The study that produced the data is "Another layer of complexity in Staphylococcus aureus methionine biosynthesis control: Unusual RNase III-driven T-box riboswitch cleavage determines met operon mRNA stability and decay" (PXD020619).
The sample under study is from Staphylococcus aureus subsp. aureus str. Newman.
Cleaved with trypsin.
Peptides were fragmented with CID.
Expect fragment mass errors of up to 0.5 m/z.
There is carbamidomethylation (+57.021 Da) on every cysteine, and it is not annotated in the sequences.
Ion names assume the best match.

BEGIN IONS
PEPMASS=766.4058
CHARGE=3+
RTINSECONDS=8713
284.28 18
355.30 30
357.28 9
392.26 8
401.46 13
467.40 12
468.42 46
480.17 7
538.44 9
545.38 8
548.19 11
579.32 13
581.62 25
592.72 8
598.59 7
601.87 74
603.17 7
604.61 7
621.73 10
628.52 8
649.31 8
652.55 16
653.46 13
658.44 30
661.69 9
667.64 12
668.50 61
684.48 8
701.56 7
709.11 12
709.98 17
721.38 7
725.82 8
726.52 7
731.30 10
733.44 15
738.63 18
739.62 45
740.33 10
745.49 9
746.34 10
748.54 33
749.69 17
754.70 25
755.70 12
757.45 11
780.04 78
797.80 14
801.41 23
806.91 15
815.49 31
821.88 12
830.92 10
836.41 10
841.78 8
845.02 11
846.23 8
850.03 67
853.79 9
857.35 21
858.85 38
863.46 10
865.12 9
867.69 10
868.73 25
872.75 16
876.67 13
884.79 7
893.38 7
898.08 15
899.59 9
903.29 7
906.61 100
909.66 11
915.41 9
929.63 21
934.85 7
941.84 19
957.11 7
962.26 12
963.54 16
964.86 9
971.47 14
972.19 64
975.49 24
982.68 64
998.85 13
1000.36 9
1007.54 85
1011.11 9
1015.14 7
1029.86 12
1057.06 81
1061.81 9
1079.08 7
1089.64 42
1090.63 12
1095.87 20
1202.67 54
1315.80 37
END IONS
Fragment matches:
- 284.28: y2 +VR(+10)
- 355.30: y3 +A
- 468.42: y4 +I
- 581.62: y5 +L
- 668.50: y6 +S
- 739.62: y7 +A
- 868.73: y8 +E
- 982.68: y9 +N
- 1095.87: y10 +L
- 726.52: y13(2+) +ENL
- 733.44: b8
- 975.49: b10 +LE
- 1089.64: b11 +N
- 545.38: b11(2+)
- 1202.67: b12 +L
- 601.87: b12(2+)
- 1315.80: b13 +L
- 658.44: b13(2+)
- 780.04: b15(2+) +NE
- 815.49: b16(2+) +A
- 858.85: b17(2+) +S
- 972.19: b19(2+) +LI
- 1007.54: b20(2+) +A
- 1057.06: b21(2+) +V
- 850.03: b17-H2O(2+)
- 906.61: b18-H2O(2+)
- 1090.63: b11 iso1
Candidate sequences:
- TPGFSGADLENLLNEASLIAVR(+10) (99%)
Mods: a heavy SILAC label on R22
Calculated mass: 2296.1938 Da
Error: +0.8 ppm
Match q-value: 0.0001
Protein's organism: Staphylococcus aureus
Order not fixed by the main ion series: T1-D8